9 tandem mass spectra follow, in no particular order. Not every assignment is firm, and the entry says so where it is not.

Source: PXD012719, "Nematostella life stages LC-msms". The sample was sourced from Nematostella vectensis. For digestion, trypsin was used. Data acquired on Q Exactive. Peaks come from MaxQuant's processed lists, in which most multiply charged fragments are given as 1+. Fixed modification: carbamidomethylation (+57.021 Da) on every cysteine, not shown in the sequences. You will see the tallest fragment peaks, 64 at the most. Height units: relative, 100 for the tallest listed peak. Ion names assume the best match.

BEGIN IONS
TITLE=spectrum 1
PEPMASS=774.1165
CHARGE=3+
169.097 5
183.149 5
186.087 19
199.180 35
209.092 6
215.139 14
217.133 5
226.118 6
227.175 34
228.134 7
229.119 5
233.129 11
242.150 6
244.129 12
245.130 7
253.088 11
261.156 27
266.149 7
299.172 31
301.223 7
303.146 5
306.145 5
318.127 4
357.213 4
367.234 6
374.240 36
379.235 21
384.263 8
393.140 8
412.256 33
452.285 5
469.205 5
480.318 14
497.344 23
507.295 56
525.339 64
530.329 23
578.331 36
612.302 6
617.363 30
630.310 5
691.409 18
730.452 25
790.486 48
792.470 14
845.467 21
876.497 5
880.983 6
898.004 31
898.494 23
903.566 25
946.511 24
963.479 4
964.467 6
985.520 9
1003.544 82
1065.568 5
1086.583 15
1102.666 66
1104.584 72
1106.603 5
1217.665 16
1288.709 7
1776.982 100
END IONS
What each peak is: 261.156: y2 +NK, 374.240: y3 +L, 530.329: y5 +GV, 617.363: y6 +S, 730.452: y7 +L, 845.467: y8 +D, 946.511: y9 +T, 1003.544: y10 +G, 1104.584: y11 +T, 1217.665: y12 +L, 1288.709: y13 +A, 898.004: y18^2+, 227.175: b2 +LL, 412.256: b4 +GQ, 525.339: b5 +L, 790.486: b8 +PPA, 903.566: b9 +I, 1102.666: b11 +QA, 244.129: y2-NH3, 357.213: y3-NH3, 985.520: y10-H2O, 1086.583: y11-H2O, 1776.982: y18-H2O, 199.180: a2, 384.263: a4, 497.344: a5, 169.097: PA internal, 186.087: GQ internal, 215.139: LT internal, 228.134: LN internal, 229.119: DL internal, 242.150: QL internal, 266.149: PPA internal, 299.172: LGQ internal, 379.235: LPPA internal, 507.295: PPAIQ internal, 578.331: PPAIQA internal
Potential peptides:
#1 LLGQLPPAIQALTGTDLSGVLNK via the M+1 peak, probability 99%
Modifications: none
Intensity explained: 84%
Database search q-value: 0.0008
Protein: Band 7 domain-containing protein (NEMVEDRAFT_v1g189130, A7SF43)
Residues the ladder does not order: G3-Q4, P6-A8, G19-V20, N22-K23

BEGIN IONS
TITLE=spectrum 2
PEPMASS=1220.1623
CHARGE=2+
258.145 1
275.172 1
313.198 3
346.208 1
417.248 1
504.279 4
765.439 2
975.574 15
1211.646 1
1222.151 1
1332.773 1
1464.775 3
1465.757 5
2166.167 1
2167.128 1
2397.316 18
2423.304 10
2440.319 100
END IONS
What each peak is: 275.172: y2 +QK, 346.208: y3 +A, 417.248: y4 +A, 504.279: y5 +S, 313.198: b2 +(carb)-LR, 765.439: b6, 975.574: b8 +PI, 1332.773: b11 +PFL, 258.145: y2-NH3, 1211.646: precursor-NH3^2+
Potential peptides:
#1 (carb)-LRPLNQPIPFLTTQCISAAQK, probability 35%
#2 other, probability 65%

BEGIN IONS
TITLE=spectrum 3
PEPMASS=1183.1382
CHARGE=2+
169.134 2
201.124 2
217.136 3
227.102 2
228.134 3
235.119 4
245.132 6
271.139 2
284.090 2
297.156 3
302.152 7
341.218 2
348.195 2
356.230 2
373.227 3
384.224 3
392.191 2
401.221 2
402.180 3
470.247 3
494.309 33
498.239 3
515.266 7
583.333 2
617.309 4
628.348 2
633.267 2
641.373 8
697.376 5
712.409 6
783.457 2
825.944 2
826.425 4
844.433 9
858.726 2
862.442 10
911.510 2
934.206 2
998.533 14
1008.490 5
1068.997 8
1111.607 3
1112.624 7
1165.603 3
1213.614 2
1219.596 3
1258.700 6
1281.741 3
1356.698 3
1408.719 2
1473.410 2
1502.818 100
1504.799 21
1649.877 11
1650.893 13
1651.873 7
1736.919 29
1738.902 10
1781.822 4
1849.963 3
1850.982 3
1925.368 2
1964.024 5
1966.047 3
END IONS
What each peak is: 494.309: y4, 641.373: y5 +F, 712.409: y6 +A, 783.457: y7 +A, 911.510: y8 +Q, 998.533: y9 +S, 1111.607: y10 +L, 1258.700: y11 +F, 1502.818: y13 +PF, 1649.877: y14 +F, 1736.919: y15 +S, 1849.963: y16 +L, 1964.024: y17 +N, 245.132: b2 +LM, 302.152: b3 +G, 401.221: b4 +V, 515.266: b5 +N, 628.348: b6 +L, 862.442: b8 +SF, 498.239: b5-NH3, 697.376: b7-H2O, 844.433: b8-H2O, 217.136: a2, 373.227: a4, 201.124: LS internal, 228.134: NL internal, 235.119: PH internal, 271.139: GVN internal, 384.224: GVNL internal, 402.180: MGVN internal, 1650.893: y14 13C, 1850.982: y16 13C
Potential peptides:
#1 LMGVNLSFPFFLSQAAFPHLK via the M+1 peak, probability 99%
Modifications: none
Intensity explained: 72%
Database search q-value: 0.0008
Protein: Pteridine reductase (NEMVEDRAFT_v1g203195, A7RWI1)
Residues the ladder does not order: L1-M2, P9-F10, P18-K21

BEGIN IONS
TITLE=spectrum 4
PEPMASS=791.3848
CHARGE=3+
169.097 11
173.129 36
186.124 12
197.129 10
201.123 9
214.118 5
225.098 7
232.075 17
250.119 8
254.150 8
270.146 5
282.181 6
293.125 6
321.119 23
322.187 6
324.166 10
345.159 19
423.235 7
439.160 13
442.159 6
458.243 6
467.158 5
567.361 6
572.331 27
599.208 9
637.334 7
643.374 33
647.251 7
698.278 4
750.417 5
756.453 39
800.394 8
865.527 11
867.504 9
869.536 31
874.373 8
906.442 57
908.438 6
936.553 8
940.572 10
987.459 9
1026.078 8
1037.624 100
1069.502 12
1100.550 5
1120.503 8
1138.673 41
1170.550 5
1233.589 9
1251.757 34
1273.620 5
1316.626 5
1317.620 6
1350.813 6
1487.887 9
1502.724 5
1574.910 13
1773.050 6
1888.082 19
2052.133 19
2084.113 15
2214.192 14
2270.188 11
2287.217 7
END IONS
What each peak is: 906.442: y8, 1069.502: y9 +Y, 1170.550: y10 +T, 232.075: b2 +AC, 345.159: b3 +L, 458.243: b4 +I, 874.373: b7 +WDD, 987.459: b8 +I, 1100.550: b9 +L
Potential peptides:
#1 ACLIWDDILTTYPTDMMAIK via the M+1 peak, probability 90%
Modifications: only the fixed ones
Intensity explained: 15%
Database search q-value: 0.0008
Protein: Tetratricopeptide repeat protein 38 (NEMVEDRAFT_v1g157950, A7RFK6)
Residues the ladder does not order: A1-C2, W5-D7, P13-K20

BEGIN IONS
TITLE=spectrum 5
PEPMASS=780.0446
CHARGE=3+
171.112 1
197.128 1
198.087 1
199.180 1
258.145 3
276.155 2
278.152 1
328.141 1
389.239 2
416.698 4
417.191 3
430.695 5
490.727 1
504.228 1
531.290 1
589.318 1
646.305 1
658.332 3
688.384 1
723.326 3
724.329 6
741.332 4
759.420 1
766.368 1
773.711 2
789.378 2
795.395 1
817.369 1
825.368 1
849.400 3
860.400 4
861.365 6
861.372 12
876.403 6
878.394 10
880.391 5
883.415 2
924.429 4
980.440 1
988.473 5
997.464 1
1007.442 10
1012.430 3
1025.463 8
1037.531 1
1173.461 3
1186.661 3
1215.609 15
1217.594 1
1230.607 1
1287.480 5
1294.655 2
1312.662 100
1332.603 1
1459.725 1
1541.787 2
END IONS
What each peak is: 276.155: y2 +EK, 389.239: y3 +L, 589.318: y5 +AE, 688.384: y6 +V, 759.420: y7 +A, 1215.609: y11, 1312.662: y12 +P, 1459.725: y13 +F, 741.332: b7, 878.394: b8 +H, 1025.463: b9 +F, 825.368: b15^2+, 258.145: y2-H2O, 1294.655: y12-H2O, 198.087: b2-H2O, 723.326: b7-H2O, 861.365: b8-NH3, 430.695: b8-H2O^2+, 1007.442: b9-H2O, 504.228: b9-H2O^2+, 997.464: a9, 773.711: precursor-H2O^3+, 171.112: AV internal, 724.329: b7-H2O 13C
Potential peptides:
#1 QSHMTGVHFPPTEEAVAELEK via the M+1 peak, probability 90%
Modifications: none
Intensity explained: 69%
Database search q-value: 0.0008
Protein: ADF-H domain-containing protein (NEMVEDRAFT_v1g181605, A7RT59)
Residues the ladder does not order: Q1-V7, P11-E14, A17-E18, E20-K21

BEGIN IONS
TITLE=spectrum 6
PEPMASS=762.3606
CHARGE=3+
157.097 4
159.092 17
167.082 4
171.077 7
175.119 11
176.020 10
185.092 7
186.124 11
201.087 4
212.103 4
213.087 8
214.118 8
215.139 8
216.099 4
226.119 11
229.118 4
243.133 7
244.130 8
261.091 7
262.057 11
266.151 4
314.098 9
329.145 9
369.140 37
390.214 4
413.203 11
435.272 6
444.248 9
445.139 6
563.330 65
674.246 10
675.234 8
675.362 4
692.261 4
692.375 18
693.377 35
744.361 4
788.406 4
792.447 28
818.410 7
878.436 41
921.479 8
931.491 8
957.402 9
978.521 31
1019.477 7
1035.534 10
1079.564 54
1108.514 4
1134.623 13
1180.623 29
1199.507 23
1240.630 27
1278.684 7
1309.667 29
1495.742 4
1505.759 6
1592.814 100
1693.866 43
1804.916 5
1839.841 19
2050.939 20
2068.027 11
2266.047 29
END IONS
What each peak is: 693.377: y6, 792.447: y7 +V, 978.521: y8 +W, 1079.564: y9 +T, 1180.623: y10 +T, 1309.667: y11 +E, 1495.742: y13 +SV, 1592.814: y14 +P, 1693.866: y15 +T, 216.099: b2 +QS, 692.261: b6, 675.362: y6-H2O, 788.406: y14-NH3^2+, 1804.916: y16-H2O, 2050.939: y18-H2O, 314.098: b3-NH3, 445.139: b4-NH3, 674.246: b6-H2O, 675.234: b6-NH3, 957.402: b9-H2O, 157.097: PS-CO internal, 167.082: PS-H2O internal, 185.092: PS internal, 229.118: VE internal, 261.091: ME internal, 413.203: PSVE internal, 159.092: immonium W
Potential peptides:
#1 QSDMETPSVETTWVETTSKK via the M+1 peak, probability 99%
Modifications: none
Intensity explained: 50%
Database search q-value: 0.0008
Protein: PCI domain-containing protein (NEMVEDRAFT_v1g189928, A7SHI2)
Residues the ladder does not order: Q1-S2, D3-E5, S8-V9, E15-K20

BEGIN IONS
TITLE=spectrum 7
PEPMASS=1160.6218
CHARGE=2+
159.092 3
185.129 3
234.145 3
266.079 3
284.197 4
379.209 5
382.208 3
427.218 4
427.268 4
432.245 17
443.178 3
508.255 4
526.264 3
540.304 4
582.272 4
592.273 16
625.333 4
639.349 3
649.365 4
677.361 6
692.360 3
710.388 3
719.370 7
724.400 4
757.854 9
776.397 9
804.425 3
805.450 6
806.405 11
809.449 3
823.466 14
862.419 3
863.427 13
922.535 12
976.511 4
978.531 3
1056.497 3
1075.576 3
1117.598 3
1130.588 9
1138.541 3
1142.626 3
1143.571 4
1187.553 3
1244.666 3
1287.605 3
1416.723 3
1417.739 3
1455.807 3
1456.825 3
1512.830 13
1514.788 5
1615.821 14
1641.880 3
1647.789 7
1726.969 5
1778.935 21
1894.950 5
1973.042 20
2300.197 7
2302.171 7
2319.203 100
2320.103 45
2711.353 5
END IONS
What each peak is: 234.145: y2 +SK, 432.245: y4 +PT, 592.273: y5 +C, 804.425: y7 +LV, 1455.807: y14, 1512.830: y15 +G, 1641.880: y16 +E, 1778.935: y17 +H, 427.218: b4, 540.304: b5 +L, 677.361: b6 +H, 806.405: b7 +E, 863.427: b8 +G, 1130.588: b11 +PGI, 1514.788: b15, 1726.969: b17 +LV, 649.365: a6, 284.197: GII internal, 719.370: PELLHE internal
Potential peptides:
#1 SPELLHEGPGIIGN(deam)VLVCPTSK via the M+2 peak, probability 90%
Modifications: deamidation on N14
Intensity explained: 29%
Protein: mannose-1-phosphate guanylyltransferase (NEMVEDRAFT_v1g162365, A7RT58)
Residues the ladder does not order: S1-L4, P9-I11, I12-V15, L16-V17, P19-T20, S21-K22

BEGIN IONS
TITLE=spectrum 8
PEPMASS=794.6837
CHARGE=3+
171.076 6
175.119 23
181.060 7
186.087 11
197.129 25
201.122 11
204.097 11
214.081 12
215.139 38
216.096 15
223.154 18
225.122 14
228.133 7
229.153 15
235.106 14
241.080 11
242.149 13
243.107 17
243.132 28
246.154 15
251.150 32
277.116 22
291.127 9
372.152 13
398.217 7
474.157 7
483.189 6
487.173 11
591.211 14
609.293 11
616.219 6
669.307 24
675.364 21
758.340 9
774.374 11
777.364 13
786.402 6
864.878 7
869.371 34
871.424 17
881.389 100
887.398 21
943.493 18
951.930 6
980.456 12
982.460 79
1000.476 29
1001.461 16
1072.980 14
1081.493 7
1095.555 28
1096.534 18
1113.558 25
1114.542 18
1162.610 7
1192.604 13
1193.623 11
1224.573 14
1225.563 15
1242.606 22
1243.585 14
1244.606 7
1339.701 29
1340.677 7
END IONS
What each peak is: 204.097: y3 +GAG, 291.127: y4 +S, 243.132: b2 +EI, 887.398: b7, 1000.476: b8 +L, 1113.558: b9 +L, 1242.606: b10 +E, 864.878: b15^2+, 186.087: y3-H2O, 225.122: b2-H2O, 869.371: b7-H2O, 982.460: b8-H2O, 1095.555: b9-H2O, 1096.534: b9-NH3, 1224.573: b10-H2O, 1225.563: b10-NH3, 215.139: a2, 216.096: SGA internal, 243.107: GGQ internal, 372.152: EGGQ internal
Potential peptides:
#1 EIETYHNLLEGGQEDFESSGAG, probability 90%
Modifications: none
Intensity explained: 40%
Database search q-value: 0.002
Protein: Keratin, type I cytoskeletal 9 (KRT9, P35527)
Residues the ladder does not order: E1-I2, E3-N7, G11-D15, F16-S18, G20-G22

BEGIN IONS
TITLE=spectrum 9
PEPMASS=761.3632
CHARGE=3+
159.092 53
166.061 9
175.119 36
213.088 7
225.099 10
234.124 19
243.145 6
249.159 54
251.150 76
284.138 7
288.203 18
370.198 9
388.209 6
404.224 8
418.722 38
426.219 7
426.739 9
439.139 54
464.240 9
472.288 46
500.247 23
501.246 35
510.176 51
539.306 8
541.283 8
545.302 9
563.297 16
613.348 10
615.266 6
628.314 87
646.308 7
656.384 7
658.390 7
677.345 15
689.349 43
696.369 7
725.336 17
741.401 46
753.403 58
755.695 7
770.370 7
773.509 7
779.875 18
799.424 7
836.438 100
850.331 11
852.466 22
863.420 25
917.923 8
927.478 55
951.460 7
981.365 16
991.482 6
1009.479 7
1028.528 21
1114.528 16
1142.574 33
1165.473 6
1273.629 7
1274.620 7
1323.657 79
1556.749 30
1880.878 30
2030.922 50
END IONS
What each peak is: 175.119: y1 +R, 404.224: y3 +QT, 541.283: y4 +H, 628.314: y5 +S, 741.401: y6 +L, 927.478: y7 +W, 464.240: y7^2+, 1028.528: y8 +T, 1142.574: y9 +N, 1556.749: y12 +PWM, 2030.922: y16, 251.150: b2 +LH, 388.209: b3 +H, 725.336: b6 +SSY, 370.198: b3-H2O, 159.092: immonium W
Potential peptides:
#1 LHHSSYPWMNTWLSHQTR via the M+1 peak, probability 99%
Modifications: none
Intensity explained: 36%
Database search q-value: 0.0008
Residues the ladder does not order: L1-H2, S4-Y6, P7-M9, Q16-T17